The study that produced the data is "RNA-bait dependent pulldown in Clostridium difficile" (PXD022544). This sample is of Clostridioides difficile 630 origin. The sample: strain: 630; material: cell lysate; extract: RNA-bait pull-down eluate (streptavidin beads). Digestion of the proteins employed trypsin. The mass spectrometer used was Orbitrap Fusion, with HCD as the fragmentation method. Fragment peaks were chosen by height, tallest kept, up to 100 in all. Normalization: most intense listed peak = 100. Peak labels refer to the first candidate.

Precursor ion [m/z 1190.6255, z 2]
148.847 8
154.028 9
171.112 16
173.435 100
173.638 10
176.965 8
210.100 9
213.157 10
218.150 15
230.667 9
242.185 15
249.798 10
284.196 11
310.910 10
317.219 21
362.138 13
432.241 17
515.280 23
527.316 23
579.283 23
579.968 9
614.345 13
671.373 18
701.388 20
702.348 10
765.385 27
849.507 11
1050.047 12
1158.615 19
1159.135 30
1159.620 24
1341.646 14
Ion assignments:
y2 +AK: 218.150
y3 +V: 317.219
y4 +D: 432.241
y5 +M[Oxidation]: 579.283
y7 +SV: 765.385
b2 +VA: 171.112
b3 +L: 284.196
b5 +KD: 527.316
b7 +GS: 671.373
y5-CH4SO: 515.280
internal-VM[Oxidation]D: 362.138
Best hit: VALKDGSIKEFENAISVM[Oxidation]DVAK
Estimated probability: 90%
Modified residues: oxidation on M18 | Chemical formula: C104H174N26O35S | Share of listed intensity explained: 37% | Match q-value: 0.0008 | Observed mass: 2379.236 Da | Order taken from the database: V1-A2, K4-D5, G6-S7, I8-I15, S16-V17, A21-K22